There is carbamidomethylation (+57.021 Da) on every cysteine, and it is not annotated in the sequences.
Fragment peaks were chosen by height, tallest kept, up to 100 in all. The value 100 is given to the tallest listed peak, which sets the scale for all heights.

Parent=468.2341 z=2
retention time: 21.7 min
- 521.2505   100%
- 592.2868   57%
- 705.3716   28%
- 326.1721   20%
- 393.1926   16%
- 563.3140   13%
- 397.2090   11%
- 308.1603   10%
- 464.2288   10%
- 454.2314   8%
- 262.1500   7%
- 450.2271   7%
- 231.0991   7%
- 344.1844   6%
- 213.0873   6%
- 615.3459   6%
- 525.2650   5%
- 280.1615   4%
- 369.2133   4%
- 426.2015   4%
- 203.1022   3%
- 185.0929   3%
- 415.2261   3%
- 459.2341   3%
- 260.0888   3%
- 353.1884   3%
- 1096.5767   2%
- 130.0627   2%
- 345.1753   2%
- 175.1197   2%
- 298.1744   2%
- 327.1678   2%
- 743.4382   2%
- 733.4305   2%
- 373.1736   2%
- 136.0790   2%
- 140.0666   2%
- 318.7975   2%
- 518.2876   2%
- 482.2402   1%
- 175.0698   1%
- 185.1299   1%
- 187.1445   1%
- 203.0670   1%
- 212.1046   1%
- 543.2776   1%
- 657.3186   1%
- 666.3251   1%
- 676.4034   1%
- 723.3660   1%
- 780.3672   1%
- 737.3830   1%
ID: ETLEKCR
Conf.: low, 50%
Lower-ranked matches: something unlisted [low, 50%]
Fragment assignments: 592.2868 (y4) | 705.3716 (y5) | 326.1721 (b3-H2O) | 231.0991 (b2) | 344.1844 (b3) | 213.0873 (b2-H2O) | 203.1022 (a2) | 459.2341 (parent-H2O^2+) | 353.1884 (y5^2+) | 175.1197 (y1)

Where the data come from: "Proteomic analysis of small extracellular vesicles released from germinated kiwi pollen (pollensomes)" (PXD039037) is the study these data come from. organism=Actinidia chinensis. Sample conditions: material: extracellular vesicles from pollen; treatment: germinated pollen; medium: germination medium (10% sucrose, boric acid, calcium nitrate). For digestion, trypsin was used. Measurements were performed with TripleTOF 6600 as the instrument.